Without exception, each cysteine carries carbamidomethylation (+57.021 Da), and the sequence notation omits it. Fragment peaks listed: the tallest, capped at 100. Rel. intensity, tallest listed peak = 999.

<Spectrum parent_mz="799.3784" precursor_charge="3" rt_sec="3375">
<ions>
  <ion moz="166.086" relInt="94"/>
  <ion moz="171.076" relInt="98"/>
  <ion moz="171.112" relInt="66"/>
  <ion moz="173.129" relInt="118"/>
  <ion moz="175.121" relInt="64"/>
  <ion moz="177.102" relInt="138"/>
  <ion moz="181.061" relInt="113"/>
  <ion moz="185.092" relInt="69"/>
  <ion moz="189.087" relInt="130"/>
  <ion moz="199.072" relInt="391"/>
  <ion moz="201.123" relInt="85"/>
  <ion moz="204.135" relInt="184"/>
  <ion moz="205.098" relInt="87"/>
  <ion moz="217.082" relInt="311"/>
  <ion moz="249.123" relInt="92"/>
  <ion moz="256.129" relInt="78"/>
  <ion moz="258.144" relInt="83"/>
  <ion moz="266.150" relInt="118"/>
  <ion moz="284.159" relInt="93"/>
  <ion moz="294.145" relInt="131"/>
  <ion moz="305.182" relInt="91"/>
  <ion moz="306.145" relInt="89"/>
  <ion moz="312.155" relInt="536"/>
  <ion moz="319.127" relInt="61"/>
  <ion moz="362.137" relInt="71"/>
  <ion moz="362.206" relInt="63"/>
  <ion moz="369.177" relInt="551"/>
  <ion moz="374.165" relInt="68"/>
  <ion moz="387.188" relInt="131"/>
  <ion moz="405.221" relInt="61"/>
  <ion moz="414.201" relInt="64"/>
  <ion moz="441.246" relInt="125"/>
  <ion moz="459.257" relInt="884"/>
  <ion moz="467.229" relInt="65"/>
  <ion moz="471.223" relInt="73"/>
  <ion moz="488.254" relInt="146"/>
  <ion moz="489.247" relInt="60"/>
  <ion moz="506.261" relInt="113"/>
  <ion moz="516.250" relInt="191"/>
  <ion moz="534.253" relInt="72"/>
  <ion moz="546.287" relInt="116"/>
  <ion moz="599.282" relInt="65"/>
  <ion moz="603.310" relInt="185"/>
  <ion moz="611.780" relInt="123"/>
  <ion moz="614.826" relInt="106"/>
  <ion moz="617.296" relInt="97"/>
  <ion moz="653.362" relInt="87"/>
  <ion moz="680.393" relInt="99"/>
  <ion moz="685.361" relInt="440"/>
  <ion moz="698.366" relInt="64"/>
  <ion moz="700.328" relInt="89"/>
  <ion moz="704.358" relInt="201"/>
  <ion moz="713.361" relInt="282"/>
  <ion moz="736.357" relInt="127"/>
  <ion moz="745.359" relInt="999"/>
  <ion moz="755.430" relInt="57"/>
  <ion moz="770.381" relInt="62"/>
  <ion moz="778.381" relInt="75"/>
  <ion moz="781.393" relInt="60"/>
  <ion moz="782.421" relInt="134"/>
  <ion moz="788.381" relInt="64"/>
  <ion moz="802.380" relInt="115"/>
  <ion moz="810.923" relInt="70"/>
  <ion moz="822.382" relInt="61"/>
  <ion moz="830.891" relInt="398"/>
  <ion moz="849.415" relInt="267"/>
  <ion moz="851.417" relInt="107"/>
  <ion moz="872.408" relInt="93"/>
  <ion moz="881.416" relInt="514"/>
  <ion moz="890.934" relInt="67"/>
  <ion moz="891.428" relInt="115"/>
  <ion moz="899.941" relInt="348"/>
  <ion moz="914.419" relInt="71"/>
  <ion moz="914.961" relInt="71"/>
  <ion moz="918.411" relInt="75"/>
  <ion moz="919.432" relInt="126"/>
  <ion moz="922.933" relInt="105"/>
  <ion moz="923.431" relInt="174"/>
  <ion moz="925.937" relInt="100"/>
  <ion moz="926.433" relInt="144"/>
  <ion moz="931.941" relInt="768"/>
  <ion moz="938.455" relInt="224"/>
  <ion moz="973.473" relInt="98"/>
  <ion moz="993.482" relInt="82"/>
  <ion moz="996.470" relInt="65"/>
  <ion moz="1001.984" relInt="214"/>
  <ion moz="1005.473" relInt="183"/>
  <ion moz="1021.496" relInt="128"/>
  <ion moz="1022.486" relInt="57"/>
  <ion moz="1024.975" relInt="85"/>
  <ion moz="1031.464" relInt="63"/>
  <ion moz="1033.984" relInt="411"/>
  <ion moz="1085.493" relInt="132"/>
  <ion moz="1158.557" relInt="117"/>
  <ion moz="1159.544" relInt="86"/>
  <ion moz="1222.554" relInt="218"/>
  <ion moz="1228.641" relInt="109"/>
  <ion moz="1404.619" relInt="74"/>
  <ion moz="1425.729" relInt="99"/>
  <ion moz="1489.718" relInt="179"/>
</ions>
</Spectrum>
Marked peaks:
mz,ion
204.135,y2 +GK
305.182,y3 +T
362.206,y4 +G
459.257,y5 +P
546.287,y6 +S
603.310,y7 +G
704.358,y8 +T
938.455,y10 +SF
1085.493,y11 +M(+15.99)
1222.554,y12 +H
611.780,y12++
1489.718,y15 +PGL
745.359,y15++
802.380,y16++ +N
830.891,y17++ +G
881.416,y18++ +T
931.941,y19++ +T
1005.473,y20++ +F
1033.984,y21++ +G
217.082,b2 +ES
387.188,b4 +LG
534.253,b5 +F
736.357,b7 +TT
441.246,y5-H2O
1021.496,y11-CH4SO
1158.557,y12-CH4SO
713.361,y15-CH4SO++
770.381,y16-CH4SO++
822.382,y17-NH3++
849.415,y18-CH4SO++
872.408,y18-H2O++
899.941,y19-CH4SO++
922.933,y19-H2O++
923.431,y19-NH3++
973.473,y20-CH4SO++
996.470,y20-H2O++
1001.984,y21-CH4SO++
1024.975,y21-H2O++
199.072,b2-H2O
312.155,b3-H2O
369.177,b4-H2O
516.250,b5-H2O
617.296,b6-H2O
189.087,a2
506.261,a5
171.112,int LG
173.129,int SL-CO
177.102,int GF-CO
185.092,int SP
201.123,int SL
205.098,int GF
249.123,int FT
256.129,int PGT
258.144,int SLG
306.145,int GFT
374.165,int TTGN
Assignment: ESLGFTTGNPGLHM(+15.99)SFTGSPGTGK
Confidence: secure
Alternative assignments: none in contention
Molecular formula: C103H158N28O36S
Calculated monoisotopic mass: 2395.1114 Da
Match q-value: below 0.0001
Source protein: CbbX (cbbX, D1J7C8)
Species: Ectocarpus siliculosus
Neutral mass: 2395.113 Da

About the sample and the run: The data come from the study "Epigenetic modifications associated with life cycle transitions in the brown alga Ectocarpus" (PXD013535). This one is from Ectocarpus siliculosus. Conditions of this sample: strain: Ec32; material: histones from isolated nuclei; extract: acid-extracted histones, SDS-PAGE gel band, protease digest. Digestion protease: trypsin. Spectra from Q Exactive HF-X, fragmentation method HCD.